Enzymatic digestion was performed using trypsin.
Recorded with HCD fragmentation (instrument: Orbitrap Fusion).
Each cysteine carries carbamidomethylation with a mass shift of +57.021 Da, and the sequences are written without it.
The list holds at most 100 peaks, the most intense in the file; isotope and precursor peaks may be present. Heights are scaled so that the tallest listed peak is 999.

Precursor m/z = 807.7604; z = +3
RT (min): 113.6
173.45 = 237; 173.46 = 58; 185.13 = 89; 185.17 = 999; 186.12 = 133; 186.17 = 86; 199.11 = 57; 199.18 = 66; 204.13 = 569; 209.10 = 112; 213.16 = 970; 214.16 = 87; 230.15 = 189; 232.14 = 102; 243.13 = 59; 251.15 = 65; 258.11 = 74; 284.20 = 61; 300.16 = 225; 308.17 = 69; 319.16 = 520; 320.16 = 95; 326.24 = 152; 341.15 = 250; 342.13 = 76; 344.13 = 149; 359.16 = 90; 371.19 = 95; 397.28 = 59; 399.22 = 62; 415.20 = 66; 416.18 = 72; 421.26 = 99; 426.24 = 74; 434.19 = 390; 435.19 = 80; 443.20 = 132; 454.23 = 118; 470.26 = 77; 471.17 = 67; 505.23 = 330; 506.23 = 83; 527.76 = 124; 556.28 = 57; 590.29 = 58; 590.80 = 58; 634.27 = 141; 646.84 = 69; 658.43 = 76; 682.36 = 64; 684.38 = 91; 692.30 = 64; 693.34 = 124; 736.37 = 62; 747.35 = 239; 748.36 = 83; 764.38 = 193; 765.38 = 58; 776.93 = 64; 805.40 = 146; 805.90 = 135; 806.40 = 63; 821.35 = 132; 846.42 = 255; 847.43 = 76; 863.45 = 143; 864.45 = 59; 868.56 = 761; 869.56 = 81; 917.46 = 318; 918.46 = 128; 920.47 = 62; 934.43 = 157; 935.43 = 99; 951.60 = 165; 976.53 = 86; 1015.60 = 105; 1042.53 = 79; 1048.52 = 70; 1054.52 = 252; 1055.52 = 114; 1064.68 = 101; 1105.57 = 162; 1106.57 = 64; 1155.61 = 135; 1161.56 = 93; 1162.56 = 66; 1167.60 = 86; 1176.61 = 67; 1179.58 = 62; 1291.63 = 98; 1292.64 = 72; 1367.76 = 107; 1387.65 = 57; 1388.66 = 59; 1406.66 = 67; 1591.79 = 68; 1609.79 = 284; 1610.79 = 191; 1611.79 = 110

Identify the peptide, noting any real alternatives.
IVIADATKPMDVLHAVLEAN[+0.9840]DGK
Probability: 0.99
Other candidates: n/a

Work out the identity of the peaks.
ion	m/z
a2+	185.17
b2+	213.16
y2+	204.13
y3+	319.16
y4+	434.19
y5+	505.23
y9+	917.46
y15+	1609.79
y8+	846.42
y10+	1054.52
y7+	747.35
int IAD	300.16
y15+ isotope	1610.79
int TK	230.15
b3+	326.24
int PMD	344.13
y15++	805.40
y6+	634.27
y15++ isotope	805.90
b11+	1155.61
y2-H2O+	186.12
int PMDV	443.20
y9+ isotope	918.46
y10++	527.76
int PMDVLH	693.34
y10+ isotope	1055.52
int HA	209.10
y15+ 2nd isotope	1611.79
b13+	1367.76
int VLHA	421.26
int IADA	371.19
y3+ isotope	320.16
int ADAT	359.16
int IA	185.13
b2+ isotope	214.16
y11+	1167.60
a2+ isotope	186.17
y5+ isotope	506.23
y7+ isotope	748.36
y4+ isotope	435.19
y8+ isotope	847.43
int ADA	258.11
y4-H2O+	416.18
y20++	1048.52
int HAV	308.17
y15-H2O+	1591.79
y8-NH3++	415.20
int LH	251.15
y15++ 2nd isotope	806.40
int VIAD	399.22
int VIA	284.20
int LE	243.13
b4+	397.28
int PMDVL	556.28

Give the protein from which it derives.
L-erythro-3,5-diaminohexanoate dehydrogenase N-terminal domain-containing protein (HMPREF0397_0995, D5RCR0), residues 240 to 262.